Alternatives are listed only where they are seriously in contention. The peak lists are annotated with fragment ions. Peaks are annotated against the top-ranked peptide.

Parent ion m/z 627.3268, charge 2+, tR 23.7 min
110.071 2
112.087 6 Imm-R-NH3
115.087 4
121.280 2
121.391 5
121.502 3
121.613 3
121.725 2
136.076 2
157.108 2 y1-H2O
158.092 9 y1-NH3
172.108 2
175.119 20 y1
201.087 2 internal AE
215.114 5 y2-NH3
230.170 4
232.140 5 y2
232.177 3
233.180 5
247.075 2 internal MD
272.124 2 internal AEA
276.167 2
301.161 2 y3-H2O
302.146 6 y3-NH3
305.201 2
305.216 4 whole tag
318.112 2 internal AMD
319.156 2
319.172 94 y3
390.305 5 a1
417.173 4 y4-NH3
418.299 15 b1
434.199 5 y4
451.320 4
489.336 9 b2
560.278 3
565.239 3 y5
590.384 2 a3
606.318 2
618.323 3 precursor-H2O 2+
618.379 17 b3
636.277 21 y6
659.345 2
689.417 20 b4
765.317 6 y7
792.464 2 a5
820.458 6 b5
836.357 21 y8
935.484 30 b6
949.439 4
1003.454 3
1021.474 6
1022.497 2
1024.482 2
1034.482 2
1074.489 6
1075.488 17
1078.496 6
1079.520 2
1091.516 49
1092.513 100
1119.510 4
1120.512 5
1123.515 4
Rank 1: (+304.21)-LAEAMDSGR
How sure: 0.99
Modifications: a TMTpro tag on the N-terminus
Matched intensity: 55%
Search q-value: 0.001
Observed mass: 1252.639 Da
Order taken from the database: none

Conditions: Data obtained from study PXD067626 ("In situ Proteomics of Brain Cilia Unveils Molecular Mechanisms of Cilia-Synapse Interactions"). organism=Mus musculus. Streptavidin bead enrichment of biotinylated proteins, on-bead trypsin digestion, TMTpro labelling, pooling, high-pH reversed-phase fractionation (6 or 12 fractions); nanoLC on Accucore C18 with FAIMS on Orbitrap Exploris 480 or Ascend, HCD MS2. Recorded for this sample: extract: streptavidin-enriched biotinylated proteins; fraction: fraction 3. Proteins were cut into peptides with trypsin. Peptide fragmentation: HCD.